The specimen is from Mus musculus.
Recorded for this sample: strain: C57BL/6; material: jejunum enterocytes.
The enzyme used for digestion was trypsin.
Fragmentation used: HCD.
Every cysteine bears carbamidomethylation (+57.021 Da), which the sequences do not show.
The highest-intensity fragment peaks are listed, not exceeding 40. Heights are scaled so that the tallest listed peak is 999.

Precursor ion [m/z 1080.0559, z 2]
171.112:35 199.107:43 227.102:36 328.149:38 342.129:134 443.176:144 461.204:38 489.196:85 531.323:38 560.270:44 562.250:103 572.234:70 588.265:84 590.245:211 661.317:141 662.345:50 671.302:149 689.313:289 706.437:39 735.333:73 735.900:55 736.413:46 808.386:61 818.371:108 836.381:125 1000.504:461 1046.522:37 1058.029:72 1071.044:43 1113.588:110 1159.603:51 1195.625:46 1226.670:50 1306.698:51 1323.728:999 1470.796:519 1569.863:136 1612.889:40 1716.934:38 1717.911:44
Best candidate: TPEDFVFPLLPNEELRDK (0.99)
PTMs: none; Theoretical neutral mass: 2158.0946 Da; Mass error: +1.2 ppm; From protein: E3 ubiquitin-protein ligase ARIH2 (Arih2, Q9Z1K6); Position in protein: 191-208
Annotation: y11+ (1323.728) | y12+ (1470.796) | y8+ (1000.504) | b6+ (689.313) | b5+ (590.245) | b6-H2O+ (671.302) | b4+ (443.176) | a6+ (661.317) | y13+ (1569.863) | int PED (342.129) | b7+ (836.381) | y9+ (1113.588) | b7-H2O+ (818.371) | a5+ (562.250) | int PEDF (489.196) | int PEDFV (588.265) | int PEDFVF (735.333) | b5-H2O+ (572.234) | a7+ (808.386) | y12++ (735.900) | b10+ (1159.603) | y11-NH3+ (1306.698) | y10+ (1226.670) | precursor-H2O++ (1071.044) | b2+ (199.107) | y4+ (531.323) | y14+ (1716.934) | b3+ (328.149) | b9+ (1046.522) | int PE (227.102) | a2+ (171.112)